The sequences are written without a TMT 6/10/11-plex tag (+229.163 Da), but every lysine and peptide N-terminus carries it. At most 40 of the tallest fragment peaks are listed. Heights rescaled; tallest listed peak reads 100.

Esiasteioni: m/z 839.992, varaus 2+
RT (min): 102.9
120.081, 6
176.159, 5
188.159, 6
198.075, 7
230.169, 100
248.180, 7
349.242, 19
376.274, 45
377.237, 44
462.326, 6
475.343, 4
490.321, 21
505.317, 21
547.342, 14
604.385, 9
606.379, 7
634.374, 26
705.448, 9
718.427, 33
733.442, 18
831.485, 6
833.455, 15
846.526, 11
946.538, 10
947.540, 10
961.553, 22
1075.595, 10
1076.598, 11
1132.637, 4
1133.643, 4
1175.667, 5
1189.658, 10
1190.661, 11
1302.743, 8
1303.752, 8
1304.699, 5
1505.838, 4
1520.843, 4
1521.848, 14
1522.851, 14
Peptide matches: {"FLGSVIDNVEK": 0.99}
PTMs: only the fixed ones
Calculated monoisotopic mass: 1677.9707 Da
Intensity explained: 86%
Bond coverage: 10 of 10
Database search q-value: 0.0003
Protein: Nucleoporin Nup188 (Nup188, A0A0B4K859)
Peak identities:
376.274 → y_1
505.317 → y_2
604.385 → y_3
718.427 → y_4
833.455 → y_5
946.538 → y_6
1132.637 → y_8
1189.658 → y_9
1302.743 → y_10
377.237 → b_1
490.321 → b_2
547.342 → b_3
634.374 → b_4
733.442 → b_5
846.526 → b_6
961.553 → b_7
1075.595 → b_8
349.242 → a_1
462.326 → a_2
606.379 → a_4
705.448 → a_5
120.081 → imm F
230.169 → tag ion
947.540 → y_6 isotope
1076.598 → b_8 isotope
1133.643 → y_8 isotope
1190.661 → y_9 isotope
1303.752 → y_10 isotope

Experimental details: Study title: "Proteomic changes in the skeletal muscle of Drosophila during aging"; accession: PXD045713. Species sampled: Drosophila melanogaster. Conditions of this sample: run type: fraction series; strain: w1118; material: thorax (skeletal muscle), male; mixed conditions: age 1 week and 8 weeks; fraction: 3. Enzymatic digestion was performed using trypsin. MS/MS on Orbitrap Fusion, fragmentation by HCD.